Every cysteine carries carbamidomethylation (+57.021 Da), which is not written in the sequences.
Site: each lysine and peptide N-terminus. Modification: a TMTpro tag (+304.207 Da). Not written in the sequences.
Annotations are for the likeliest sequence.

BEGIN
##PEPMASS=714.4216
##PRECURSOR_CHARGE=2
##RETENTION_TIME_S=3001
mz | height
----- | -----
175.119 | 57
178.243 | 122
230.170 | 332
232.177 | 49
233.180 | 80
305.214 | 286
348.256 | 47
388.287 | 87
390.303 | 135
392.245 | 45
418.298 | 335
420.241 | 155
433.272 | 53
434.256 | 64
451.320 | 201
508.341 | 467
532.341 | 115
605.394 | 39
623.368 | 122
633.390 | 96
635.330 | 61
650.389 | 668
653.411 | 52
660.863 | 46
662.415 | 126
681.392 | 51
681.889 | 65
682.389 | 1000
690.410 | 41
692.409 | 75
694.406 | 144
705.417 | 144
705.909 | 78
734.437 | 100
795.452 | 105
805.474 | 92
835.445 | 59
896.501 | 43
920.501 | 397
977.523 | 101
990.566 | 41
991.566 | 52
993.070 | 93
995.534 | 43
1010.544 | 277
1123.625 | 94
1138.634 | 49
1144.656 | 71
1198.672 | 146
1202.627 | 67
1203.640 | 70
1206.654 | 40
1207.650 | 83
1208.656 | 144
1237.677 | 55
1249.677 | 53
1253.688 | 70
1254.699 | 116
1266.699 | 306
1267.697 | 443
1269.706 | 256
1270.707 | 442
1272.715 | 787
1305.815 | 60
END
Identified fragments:
y1 +K	451.320
y2 +G	508.341
y3 +D	623.368
y4 +A	694.406
y5 +T	795.452
y6 +T	896.501
y7 +N	1010.544
b1 +I	418.298
b2 +N	532.341
b3 +T	633.390
b4 +T	734.437
b5 +A	805.474
b6 +D	920.501
b7 +G	977.523
a1	390.303
a3	605.394
prec-H2O²⁺	705.417
prec-NH3²⁺	705.909
intact tag	305.214
Shortlist:
#1 INTTADGK	very strong
Mods: only the fixed ones
Elemental formula: C49[13C]14H108N12[15N]4O20
Theoretical neutral mass: 1426.8277 Da
Mass error: +0.7 ppm
Bond coverage: 7 of 7
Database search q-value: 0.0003
Protein match: Tyrosine-protein kinase ABL2 (ABL2, P42684)
Location: 222-229
Protein's organism: Homo sapiens
Measured neutral mass: 1426.829 Da
Order taken from the database: none

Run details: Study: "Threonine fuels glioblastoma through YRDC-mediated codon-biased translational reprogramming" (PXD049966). The sample was taken from Homo sapiens. Conditions of this sample: strain: GSC456; material: glioblastoma stem cells; health: glioblastoma; fraction: 04. Enzymatic digestion was performed using trypsin. The instrument in this experiment was Orbitrap Fusion Lumos; ions were fragmented by HCD.